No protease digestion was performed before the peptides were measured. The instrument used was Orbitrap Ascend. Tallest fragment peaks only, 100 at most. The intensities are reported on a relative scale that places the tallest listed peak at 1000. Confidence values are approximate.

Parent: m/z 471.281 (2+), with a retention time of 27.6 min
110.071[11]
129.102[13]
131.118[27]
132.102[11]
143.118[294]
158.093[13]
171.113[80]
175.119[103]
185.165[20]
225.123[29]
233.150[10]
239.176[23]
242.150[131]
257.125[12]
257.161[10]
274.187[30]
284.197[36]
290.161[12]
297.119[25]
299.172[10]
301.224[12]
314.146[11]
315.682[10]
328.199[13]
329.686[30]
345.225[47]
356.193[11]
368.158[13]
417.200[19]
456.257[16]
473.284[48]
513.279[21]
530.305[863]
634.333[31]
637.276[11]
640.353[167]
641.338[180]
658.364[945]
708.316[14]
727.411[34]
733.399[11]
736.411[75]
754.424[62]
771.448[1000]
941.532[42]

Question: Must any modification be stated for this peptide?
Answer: Negative.

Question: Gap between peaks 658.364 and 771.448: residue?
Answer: The distance between the peaks is 113.084, which fits the residue mass of leucine or isoleucine (L/I), 113.084.

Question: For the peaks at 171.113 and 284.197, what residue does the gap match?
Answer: Gap of 113.084 observed, consistent with residue mass 113.084 for leucine or isoleucine (L/I).

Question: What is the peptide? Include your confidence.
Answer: AVIQGQAVR (confidence 99%)

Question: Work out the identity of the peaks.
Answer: a2 at 143.12, y1-NH3 at 158.09, b2 at 171.11, y1 at 175.12, internal-IQ at 242.15, internal-GQA at 257.13, y2-NH3 at 257.16, y2 at 274.19, b3 at 284.20, internal-IQG at 299.17, internal-QGQ at 314.15, y3-NH3 at 328.20, y6^2 at 329.69, y3 at 345.23, internal-GQAV at 356.19, y4-NH3 at 456.26, y4 at 473.28, y5-NH3 at 513.28, y5 at 530.31, y6-NH3 at 641.34, y6 at 658.36, y7-NH3 at 754.42, y7 at 771.45

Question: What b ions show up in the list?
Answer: b2 and b3.